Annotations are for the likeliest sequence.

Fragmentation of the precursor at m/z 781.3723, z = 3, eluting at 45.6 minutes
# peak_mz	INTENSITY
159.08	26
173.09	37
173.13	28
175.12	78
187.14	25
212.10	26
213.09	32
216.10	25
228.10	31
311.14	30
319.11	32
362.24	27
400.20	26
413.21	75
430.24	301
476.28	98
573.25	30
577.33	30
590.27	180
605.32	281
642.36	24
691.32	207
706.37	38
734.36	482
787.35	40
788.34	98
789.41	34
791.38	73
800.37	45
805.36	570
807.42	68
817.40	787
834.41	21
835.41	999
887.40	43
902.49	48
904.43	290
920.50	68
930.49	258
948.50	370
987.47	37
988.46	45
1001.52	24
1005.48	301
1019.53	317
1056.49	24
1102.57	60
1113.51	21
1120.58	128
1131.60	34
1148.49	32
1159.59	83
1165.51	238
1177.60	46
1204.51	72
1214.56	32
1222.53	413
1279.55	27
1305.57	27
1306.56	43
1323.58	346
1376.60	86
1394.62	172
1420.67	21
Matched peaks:
* 159.08 = internal-TG
* 173.09 = internal-AT
* 175.12 = y(1)
* 216.10 = internal-NT
* 319.11 = internal-TGC[Carbamidomethyl]
* 362.24 = b(1)
* 413.21 = y(4)-NH3
* 430.24 = y(4)
* 476.28 = b(2)
* 573.25 = y(5)-NH3
* 577.33 = a(3)
* 590.27 = y(5)
* 605.32 = b(3)
* 691.32 = y(6)
* 706.37 = a(4)
* 734.36 = b(4)
* 787.35 = y(7)-H2O
* 788.34 = y(7)-NH3
* 805.36 = y(7)
* 807.42 = a(5)
* 817.40 = b(5)-H2O
* 835.41 = b(5)
* 887.40 = y(8)-NH3
* 904.43 = y(8)
* 920.50 = a(6)
* 930.49 = b(6)-H2O
* 948.50 = b(6)
* 987.47 = y(9)-H2O
* 988.46 = y(9)-NH3
* 1001.52 = b(7)-H2O
* 1005.48 = y(9)
* 1019.53 = b(7)
* 1102.57 = b(8)-H2O
* 1120.58 = b(8)
* 1148.49 = y(10)-NH3
* 1159.59 = b(9)-H2O
* 1165.51 = y(10)
* 1177.60 = b(9)
* 1204.51 = y(11)-H2O
* 1222.53 = y(11)
* 1305.57 = y(12)-H2O
* 1306.56 = y(12)-NH3
* 1323.58 = y(12)
* 1376.60 = y(13)-H2O
* 1394.62 = y(13)
* 1420.67 = b(11)-H2O
First choice: [TMTpro]-GNEETLATGC[Carbamidomethyl]TVNTC[Carbamidomethyl]PSAR - secure, 99%
Modifications: a TMTpro tag on the N-terminus, carbamidomethylation on C10 and carbamidomethylation on C15
Elemental formula: C87[13C]7H157N27[15N]2O36S2
Calculated monoisotopic mass: 2341.0963 Da
Precursor error: -0.5 ppm
Matched intensity: 93%
Backbone bonds with an ion: 16 of 18
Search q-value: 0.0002
Source protein: DNA-directed RNA polymerase II subunit GRINL1A (Polr2m, Q91XQ4)
Observed mass: 2341.095 Da
Order taken from the database: P16-A18

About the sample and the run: Source organism: Rattus norvegicus. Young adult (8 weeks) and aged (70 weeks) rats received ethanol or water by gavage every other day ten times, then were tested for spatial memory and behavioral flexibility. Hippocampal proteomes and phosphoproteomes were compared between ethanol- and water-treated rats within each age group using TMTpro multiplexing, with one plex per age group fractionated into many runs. Conditions of this sample: material: hippocampus; time: young adult (8 weeks old at start); tmt mix: ethanol gavage and water gavage rats; fraction: 11. Proteins were cut into peptides with trypsin. Instrument used: Q Exactive HF.